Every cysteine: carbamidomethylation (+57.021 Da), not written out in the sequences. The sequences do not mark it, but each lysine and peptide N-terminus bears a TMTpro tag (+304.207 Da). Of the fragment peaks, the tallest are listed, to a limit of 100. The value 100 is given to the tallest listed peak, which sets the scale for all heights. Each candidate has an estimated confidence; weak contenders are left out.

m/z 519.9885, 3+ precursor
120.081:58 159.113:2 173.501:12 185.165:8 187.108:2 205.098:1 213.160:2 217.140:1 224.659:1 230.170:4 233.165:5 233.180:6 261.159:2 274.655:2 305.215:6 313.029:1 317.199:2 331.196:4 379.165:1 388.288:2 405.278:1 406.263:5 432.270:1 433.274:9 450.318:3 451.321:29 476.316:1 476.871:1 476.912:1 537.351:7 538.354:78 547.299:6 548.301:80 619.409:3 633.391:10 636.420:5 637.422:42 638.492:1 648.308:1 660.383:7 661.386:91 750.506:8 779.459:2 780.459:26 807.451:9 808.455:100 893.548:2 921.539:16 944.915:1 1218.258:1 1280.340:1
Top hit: QDLFIVSK (confident)
Modified residues: only the fixed ones; Theoretical neutral mass: 1556.9423 Da; Matched intensity: 86%; Cleavages seen: 7 of 7; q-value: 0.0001; From protein: Aldo-keto reductase family 1 member B1 (Akr1b1, P45376); Taxon: Mus musculus; Residues whose order the peaks leave open: none
Interpreted peaks:
ion	m/z
y1 +K	451.321
y2 +S	538.354
y3 +V	637.422
y4 +I	750.506
b1 +Q	433.274
b2 +D	548.301
b3 +L	661.386
b4 +F	808.455
b5 +I	921.539
y3-H2O	619.409
a1	405.278
a3	633.391
a4	780.459
a5	893.548
int(VS-CO)	159.113
int(IV-CO)	185.165
int(VS)	187.108
int(IV)	213.160
int(LF-CO)	233.165
int(LF)	261.159
immonium F	120.081
cleaved tag	305.215

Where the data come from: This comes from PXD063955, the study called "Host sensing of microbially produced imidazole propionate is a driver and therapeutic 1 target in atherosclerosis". Sample species: Mus musculus. The proteins had been digested by trypsin. For these measurements the instrument was Orbitrap Fusion and fragmentation was done by HCD.